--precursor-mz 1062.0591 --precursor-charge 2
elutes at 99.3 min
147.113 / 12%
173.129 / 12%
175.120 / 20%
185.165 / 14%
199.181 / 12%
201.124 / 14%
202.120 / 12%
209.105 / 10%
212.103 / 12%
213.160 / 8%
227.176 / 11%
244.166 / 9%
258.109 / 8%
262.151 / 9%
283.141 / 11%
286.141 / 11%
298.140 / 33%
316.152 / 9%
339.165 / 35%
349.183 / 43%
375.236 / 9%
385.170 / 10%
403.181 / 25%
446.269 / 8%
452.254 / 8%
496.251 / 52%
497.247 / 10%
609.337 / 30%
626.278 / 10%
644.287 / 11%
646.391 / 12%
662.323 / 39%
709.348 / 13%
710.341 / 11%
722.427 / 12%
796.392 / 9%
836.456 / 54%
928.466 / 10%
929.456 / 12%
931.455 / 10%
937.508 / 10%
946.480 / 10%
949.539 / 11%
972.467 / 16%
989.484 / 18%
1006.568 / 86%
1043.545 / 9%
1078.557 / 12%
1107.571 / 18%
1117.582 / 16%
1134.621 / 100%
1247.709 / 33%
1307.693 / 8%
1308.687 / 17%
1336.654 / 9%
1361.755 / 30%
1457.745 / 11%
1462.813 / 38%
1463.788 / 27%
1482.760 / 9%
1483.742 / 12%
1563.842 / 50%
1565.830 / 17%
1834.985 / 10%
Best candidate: DSLSR[Deamidated]TTNIQGINLLFSSR (high, 99%)
Formula: C90H151N27O32 | Theoretical neutral mass: 2122.1018 Da | Mass error: +0.8 ppm | Order not shown by the fragments: D1-L3
Explained peaks: 1134.621 y10, 1006.568 y9, 836.456 y7, 496.251 y4, 1563.842 y14, 349.183 y3, 1462.813 y13, 1247.709 y11, 298.140 b3-H2O, 609.337 y5, 1361.755 y12, 403.181 b4, 175.120 y1, 989.484 b9, 972.467 b9-NH3, 1117.582 y10-NH3, 201.124 SL internal, 722.427 y6, 173.129 SL-CO internal, 199.181 LL-CO internal, 949.539 y8, 227.176 LL internal, 644.287 b6-NH3, 385.170 b4-H2O, 316.152 b3, 262.151 y2

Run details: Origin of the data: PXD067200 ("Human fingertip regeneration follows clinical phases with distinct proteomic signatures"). The sample was sourced from Homo sapiens. Sample details: material: wound fluid; clinical group: fingertip amputation wound; treatment: silicone finger cap. Protease: trypsin. These spectra were measured on Q Exactive HF.